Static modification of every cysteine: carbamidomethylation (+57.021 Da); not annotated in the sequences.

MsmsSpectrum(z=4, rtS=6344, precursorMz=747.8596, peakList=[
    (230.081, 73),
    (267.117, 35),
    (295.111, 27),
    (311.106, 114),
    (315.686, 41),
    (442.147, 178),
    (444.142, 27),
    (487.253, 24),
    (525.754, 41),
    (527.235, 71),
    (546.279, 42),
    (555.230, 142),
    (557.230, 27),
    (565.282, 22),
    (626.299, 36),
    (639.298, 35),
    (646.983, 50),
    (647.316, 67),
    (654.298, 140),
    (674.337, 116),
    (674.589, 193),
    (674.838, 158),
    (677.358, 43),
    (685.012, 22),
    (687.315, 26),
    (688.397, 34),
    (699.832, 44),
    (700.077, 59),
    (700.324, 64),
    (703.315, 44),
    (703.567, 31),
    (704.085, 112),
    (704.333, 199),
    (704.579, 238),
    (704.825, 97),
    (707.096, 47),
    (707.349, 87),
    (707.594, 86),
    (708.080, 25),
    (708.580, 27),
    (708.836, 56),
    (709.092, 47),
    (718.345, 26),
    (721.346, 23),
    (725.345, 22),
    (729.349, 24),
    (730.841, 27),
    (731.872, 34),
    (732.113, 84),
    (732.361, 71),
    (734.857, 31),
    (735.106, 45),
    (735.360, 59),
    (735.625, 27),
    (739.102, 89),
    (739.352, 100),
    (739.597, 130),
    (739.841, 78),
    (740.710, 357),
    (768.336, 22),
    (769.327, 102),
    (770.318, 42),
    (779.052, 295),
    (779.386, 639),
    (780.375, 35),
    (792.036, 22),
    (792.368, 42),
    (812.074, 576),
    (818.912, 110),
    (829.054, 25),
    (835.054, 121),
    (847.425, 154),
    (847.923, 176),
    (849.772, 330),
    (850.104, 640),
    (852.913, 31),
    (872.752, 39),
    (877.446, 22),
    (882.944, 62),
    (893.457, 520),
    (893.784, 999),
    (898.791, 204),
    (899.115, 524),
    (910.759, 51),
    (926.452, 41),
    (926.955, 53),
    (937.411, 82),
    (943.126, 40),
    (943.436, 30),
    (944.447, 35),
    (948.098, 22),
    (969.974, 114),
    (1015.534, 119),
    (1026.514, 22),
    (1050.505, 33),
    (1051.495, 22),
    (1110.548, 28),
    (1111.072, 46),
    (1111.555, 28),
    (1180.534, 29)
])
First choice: YM[Oxidation]MIVDPAISSAGPAGSYRPYDEGLRR
Assignment confidence: tentative
Competing matches: YMM[Oxidation]IVDPAISSAGPAGSYRPYDEGLRR (speculative)
The peaks do not settle the modification site.
Fragment annotation, assuming the first:
* 315.686 = y5++
* 734.857 = y12++
* 818.912 = y14++
* 546.279 = y14+++
* 847.425 = y15++
* 565.282 = y15+++
* 882.944 = y16++
* 926.452 = y17++
* 969.974 = y18++
* 646.983 = y18+++
* 1026.514 = y19++
* 1110.548 = y21++
* 740.710 = y21+++
* 779.052 = y22+++
* 812.074 = y23+++
* 849.772 = y24+++
* 893.457 = y25+++
* 707.096 = y26++++
* 311.106 = b2
* 442.147 = b3
* 555.230 = b4
* 654.298 = b5
* 769.327 = b6
* 937.411 = b8
* 1050.505 = b9
* 527.235 = a4
* 626.299 = a5
* 647.316 = y18+++ isotope
* 707.349 = y26++++ isotope
* 707.594 = y26++++ 2nd isotope
* 779.386 = y22+++ isotope
* 847.923 = y15++ isotope
* 850.104 = y24+++ isotope
* 893.784 = y25+++ isotope
* 926.955 = y17++ isotope

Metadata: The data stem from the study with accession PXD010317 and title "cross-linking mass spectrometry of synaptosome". Origin (species): Mus musculus. Synaptosomes/microsomes isolated by sucrose-gradient centrifugation, cross-linked with 1 mM DSSO, reduced, alkylated, Lys-C/trypsin digested, SCX fractionated; C18 reversed-phase LC on Orbitrap with CID-MS2-MS3-ETD-MS2 acquisition. The sample: run type: fraction series; strain: C57BL/6; material: hippocampus; extract: synaptosome fraction; treatment: DSSO cross-linking; fraction: SCX fraction 17. The protease here was trypsin. Setup: LTQ Orbitrap Elite, CID.